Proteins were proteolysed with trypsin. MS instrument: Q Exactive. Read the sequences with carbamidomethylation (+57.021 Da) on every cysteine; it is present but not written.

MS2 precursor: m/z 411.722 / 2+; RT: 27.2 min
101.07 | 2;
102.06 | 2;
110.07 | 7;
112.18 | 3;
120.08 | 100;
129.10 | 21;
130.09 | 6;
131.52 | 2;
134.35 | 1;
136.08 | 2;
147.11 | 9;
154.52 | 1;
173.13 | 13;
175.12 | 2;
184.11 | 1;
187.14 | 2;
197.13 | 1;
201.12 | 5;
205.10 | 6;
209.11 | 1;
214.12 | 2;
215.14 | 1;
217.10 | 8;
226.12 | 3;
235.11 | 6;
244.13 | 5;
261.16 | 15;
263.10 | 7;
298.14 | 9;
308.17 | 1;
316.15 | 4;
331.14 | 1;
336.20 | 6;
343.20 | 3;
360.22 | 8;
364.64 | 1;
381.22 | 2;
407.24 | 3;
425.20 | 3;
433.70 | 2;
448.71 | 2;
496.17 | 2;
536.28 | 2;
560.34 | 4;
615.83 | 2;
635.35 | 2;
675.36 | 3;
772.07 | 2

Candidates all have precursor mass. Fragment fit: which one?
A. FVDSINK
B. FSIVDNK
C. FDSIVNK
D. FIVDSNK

C fits best. How many b and y ions match? 3 for A, 4 for B, 6 for C and 4 for D.

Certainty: 99%
Fragment annotation:
m/z 120.08: immonium F
m/z 129.10: y1-H2O
m/z 261.16: y2
m/z 173.13: int(SI-CO)
m/z 147.11: y1
m/z 298.14: int(DSI-H2O)
m/z 360.22: y3
m/z 263.10: b2
m/z 130.09: y1-NH3
m/z 235.11: a2
m/z 244.13: y2-NH3
m/z 201.12: int(SI)
m/z 560.34: y5
m/z 316.15: int(DSI)
m/z 675.36: y6
m/z 343.20: y3-NH3
m/z 214.12: int(VN)